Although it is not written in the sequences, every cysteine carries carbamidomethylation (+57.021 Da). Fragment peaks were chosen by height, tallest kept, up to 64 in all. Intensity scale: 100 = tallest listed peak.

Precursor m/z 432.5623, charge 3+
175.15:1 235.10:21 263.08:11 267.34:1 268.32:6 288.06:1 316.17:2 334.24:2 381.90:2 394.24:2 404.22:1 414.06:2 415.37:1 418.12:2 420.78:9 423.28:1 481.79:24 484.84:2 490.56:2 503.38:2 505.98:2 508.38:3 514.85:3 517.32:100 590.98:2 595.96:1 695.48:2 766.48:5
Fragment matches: 268.32 -> y2 +LK[+8.0142], 481.79 -> y8++, 517.32 -> y9++ +A, 590.98 -> y10++ +F, 263.08 -> b2 +DF, 514.85 -> b9++, 508.38 -> y9-H2O++, 766.48 -> b7-H2O, 235.10 -> a2
Top candidate: DFASLLHEDLK[+8.0142]
Certainty: 0.99
Not ruled out: none close
Modified residues: a heavy SILAC label on K11
Molecular formula: C52[13C]6H90N12[15N]2O19
Calculated monoisotopic mass: 1294.6649 Da
Explained intensity: 82%
Backbone bonds with an ion: 4 of 10
Precursor neutral mass: 1294.665 Da

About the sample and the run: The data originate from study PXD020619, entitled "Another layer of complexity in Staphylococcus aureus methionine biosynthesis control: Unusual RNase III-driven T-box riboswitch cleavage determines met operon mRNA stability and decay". The sample was prepared from Staphylococcus aureus subsp. aureus str. Newman. Recorded for this sample: strain: Newman; material: cells; medium: chemically defined medium without methionine; treatment: methionine addition after methionine deprivation; dose: 10 mM methionine. Enzyme used for proteolysis: trypsin. Fragment m/z values are accurate only to about 0.5.